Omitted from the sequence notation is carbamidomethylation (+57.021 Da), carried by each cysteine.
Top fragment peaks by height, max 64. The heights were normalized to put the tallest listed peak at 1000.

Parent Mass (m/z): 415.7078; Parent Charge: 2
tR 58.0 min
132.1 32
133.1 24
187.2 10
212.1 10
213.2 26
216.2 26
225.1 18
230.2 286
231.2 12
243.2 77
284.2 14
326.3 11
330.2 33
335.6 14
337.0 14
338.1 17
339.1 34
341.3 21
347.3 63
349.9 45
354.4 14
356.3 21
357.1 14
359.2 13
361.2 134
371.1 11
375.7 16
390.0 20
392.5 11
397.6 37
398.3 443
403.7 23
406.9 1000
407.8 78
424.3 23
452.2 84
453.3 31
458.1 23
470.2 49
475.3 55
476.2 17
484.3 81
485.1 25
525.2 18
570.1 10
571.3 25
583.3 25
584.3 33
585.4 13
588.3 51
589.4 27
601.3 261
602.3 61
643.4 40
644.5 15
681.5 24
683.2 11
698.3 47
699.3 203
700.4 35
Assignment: EILNMPN (almost certain)
Elemental formula: C35H59N9O12S; Matched intensity: 59%; From protein: Immunoglobulin G-binding protein A (spa, P38507); Precursor neutral mass: 829.401 Da; Cleavage: one end was not made by the enzyme
Fragment matches: [(213.2, "y2-NH3"), (230.2, "y2"), (243.2, "b2"), (356.3, "b3"), (361.2, "y3"), (406.9, "parent-H2O²⁺"), (452.2, "b4-H2O"), (458.1, "y4-NH3"), (470.2, "b4"), (475.3, "y4"), (476.2, "y4 13C"), (571.3, "y5-NH3"), (583.3, "b5-H2O"), (584.3, "b5-NH3"), (585.4, "b5-NH3 13C"), (588.3, "y5"), (589.4, "y5 13C"), (601.3, "b5"), (602.3, "b5 13C"), (698.3, "b6")]

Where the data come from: In terms of species, the sample is from Homo sapiens. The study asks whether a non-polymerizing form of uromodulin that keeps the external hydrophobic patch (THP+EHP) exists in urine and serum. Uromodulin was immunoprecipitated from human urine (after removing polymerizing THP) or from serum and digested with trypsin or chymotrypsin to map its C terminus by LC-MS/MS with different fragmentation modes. Recorded for this sample: method: Orbitrap Fusion Lumos, chymotrypsin digest, CID. The digesting enzyme was chymotrypsin. Fragmentation method: CID. Fragment tolerance: 0.5 m/z.